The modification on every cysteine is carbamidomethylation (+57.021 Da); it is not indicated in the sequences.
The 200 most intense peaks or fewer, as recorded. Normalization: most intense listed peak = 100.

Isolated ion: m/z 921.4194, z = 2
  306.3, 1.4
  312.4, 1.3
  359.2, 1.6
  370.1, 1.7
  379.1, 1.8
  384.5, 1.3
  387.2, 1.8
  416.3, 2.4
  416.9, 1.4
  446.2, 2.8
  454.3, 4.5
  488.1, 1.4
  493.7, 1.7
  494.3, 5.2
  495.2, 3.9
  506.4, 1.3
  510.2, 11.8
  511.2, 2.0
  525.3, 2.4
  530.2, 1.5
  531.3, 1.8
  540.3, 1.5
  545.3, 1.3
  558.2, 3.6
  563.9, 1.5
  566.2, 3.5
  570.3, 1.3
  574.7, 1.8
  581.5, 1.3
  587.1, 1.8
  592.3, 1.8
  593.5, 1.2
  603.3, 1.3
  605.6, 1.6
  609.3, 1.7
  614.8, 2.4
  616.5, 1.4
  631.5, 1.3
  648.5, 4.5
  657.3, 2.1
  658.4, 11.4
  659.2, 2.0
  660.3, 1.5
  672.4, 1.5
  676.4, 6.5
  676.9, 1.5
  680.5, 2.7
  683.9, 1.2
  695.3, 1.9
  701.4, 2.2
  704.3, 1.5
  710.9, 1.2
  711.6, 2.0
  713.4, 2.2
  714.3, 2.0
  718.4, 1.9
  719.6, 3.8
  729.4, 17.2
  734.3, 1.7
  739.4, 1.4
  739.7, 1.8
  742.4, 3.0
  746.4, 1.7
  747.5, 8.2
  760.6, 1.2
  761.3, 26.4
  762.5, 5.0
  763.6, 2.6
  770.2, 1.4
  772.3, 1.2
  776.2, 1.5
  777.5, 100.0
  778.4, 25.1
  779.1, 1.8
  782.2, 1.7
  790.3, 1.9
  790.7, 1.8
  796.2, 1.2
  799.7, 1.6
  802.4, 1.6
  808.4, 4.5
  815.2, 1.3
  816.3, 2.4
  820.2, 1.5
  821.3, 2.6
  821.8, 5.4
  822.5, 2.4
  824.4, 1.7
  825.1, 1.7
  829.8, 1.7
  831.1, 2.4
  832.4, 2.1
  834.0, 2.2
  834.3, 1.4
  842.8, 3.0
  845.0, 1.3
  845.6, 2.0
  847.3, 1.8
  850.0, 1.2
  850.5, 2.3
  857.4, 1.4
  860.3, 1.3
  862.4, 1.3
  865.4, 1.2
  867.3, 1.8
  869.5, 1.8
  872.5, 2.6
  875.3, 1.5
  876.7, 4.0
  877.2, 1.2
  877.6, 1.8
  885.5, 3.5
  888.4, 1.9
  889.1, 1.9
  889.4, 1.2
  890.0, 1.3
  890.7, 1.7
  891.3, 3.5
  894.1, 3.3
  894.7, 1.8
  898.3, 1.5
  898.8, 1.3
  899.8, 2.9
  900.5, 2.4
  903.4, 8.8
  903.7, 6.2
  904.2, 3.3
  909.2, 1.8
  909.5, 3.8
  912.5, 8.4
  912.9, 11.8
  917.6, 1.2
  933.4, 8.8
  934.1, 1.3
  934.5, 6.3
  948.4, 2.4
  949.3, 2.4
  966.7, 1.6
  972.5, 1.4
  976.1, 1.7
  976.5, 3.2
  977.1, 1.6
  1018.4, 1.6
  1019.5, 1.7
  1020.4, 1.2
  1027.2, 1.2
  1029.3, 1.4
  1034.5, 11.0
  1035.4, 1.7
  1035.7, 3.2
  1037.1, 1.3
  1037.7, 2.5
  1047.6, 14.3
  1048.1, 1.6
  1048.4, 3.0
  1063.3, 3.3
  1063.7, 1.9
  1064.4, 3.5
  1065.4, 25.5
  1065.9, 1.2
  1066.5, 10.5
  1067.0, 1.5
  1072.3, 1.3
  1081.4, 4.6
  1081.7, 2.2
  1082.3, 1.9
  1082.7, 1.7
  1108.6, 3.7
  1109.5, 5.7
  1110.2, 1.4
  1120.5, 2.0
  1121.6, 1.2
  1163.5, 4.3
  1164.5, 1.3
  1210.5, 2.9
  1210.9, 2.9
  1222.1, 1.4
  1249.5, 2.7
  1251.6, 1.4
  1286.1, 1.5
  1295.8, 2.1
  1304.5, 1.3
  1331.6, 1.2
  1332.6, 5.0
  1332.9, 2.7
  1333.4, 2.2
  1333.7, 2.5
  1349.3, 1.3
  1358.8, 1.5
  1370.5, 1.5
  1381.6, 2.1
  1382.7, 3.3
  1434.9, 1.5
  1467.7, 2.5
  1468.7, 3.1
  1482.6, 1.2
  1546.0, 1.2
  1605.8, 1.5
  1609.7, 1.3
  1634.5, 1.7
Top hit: LMSESMETGVPAVSM(ox)TR (prob. 99%)
Modifications: oxidation on M15
Molecular formula: C74H128N20O28S3
Monoisotopic mass: 1840.8369 Da
Bonds covered: 6 of 16
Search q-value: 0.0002
Protein: AAA domain-containing protein (AB1Y20_020639, A0AB34JVR8)
Protein positions: 445-461
Neutral mass: 1840.824 Da
Order taken from the database: L1-E4, S5-M6, G9-V10, P11-V13, S14-R17
Fragment matches: y4 at 510.2, y4 M+1 at 511.2, y7 at 777.5, y7 M+1 at 778.4, b7 at 808.4, b8-H2O at 891.3, parent-H2O 2+ at 912.5, y9 at 933.4, b9-H2O at 948.4, y10 at 1034.5, y10 M+1 at 1035.4, b10-H2O at 1047.6, b10 at 1065.4, y11 at 1163.5, y11 M+1 at 1164.5, b13 at 1332.6, y13 at 1381.6

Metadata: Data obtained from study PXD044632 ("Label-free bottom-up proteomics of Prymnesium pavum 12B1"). Sample source (organism): Prymnesium parvum. Conditions of this sample: strain: 12B1; material: lyophilized cell pellet; extract: tryptic peptides (urea/SDS lysate). Digested with trypsin. Fragmentation: CID; instrument: Orbitrap Fusion. Low-resolution MS/MS; allow 0.5 m/z on fragment masses.